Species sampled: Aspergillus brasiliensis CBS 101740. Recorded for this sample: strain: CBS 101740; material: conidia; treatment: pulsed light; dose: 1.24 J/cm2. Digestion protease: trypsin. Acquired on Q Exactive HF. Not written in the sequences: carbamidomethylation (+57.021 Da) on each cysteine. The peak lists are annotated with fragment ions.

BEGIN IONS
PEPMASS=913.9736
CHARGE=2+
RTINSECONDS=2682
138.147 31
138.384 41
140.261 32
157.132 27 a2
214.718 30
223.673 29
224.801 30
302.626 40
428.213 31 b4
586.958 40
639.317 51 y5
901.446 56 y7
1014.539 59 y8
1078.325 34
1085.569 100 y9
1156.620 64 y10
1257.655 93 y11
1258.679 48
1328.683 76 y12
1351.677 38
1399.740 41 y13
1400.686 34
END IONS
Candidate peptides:
- LADQAATAALYVTHPER [99%]
Mods: none | Chemical formula: C80H127N23O26 | Monoisotopic mass: 1825.9323 Da | Error: +0.2 ppm | Matched intensity: 58% | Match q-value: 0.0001 | From protein: Eisosome protein 1 (ASPBRDRAFT_45014, A0A1L9UGF9) | Location: 24-40